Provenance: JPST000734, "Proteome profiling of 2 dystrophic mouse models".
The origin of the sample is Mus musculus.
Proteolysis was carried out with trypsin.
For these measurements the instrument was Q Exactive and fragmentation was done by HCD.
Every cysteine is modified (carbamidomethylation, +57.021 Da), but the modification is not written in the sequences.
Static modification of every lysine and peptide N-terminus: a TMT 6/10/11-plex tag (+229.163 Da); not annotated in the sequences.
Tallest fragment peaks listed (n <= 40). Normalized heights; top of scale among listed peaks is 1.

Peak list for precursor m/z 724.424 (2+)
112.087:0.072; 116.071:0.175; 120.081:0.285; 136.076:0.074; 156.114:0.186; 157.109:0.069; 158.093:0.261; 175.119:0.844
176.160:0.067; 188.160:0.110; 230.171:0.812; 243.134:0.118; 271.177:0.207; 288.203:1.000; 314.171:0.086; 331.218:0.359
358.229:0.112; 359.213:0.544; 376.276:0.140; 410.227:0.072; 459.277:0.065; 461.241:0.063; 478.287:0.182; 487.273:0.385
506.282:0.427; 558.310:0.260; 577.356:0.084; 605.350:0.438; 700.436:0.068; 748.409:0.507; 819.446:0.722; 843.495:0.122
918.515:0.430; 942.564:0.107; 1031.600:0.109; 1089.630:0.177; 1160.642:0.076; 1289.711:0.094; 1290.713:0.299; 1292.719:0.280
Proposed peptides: {"EFVE[Methyl]AVLELR": "90%"}
Calculated mass: 1446.8285 Da; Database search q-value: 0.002; From protein: Core histone macro-H2A.1 (Macroh2a1, Q9QZQ8); Order not shown by the fragments: none
Peak annotations:
- y1, 175.119
- y2, 288.203
- y6, 700.436
- y7, 843.495
- y8, 942.564
- y9, 1089.630
- b1, 359.213
- b2, 506.282
- b3, 605.350
- b4, 748.409
- b5, 819.446
- b6, 918.515
- b7, 1031.600
- b8, 1160.642
- y1-H2O, 157.109
- y1-NH3, 158.093
- y2-NH3, 271.177
- a1, 331.218
- a2, 478.287
- a3, 577.356
- int(VE[Methyl]), 243.134
- int(VE[Methyl]A), 314.171
- int(FVE[Methyl]A), 461.241
- R-NH3 immonium, 112.087
- F immonium, 120.081
- tag ion, 230.171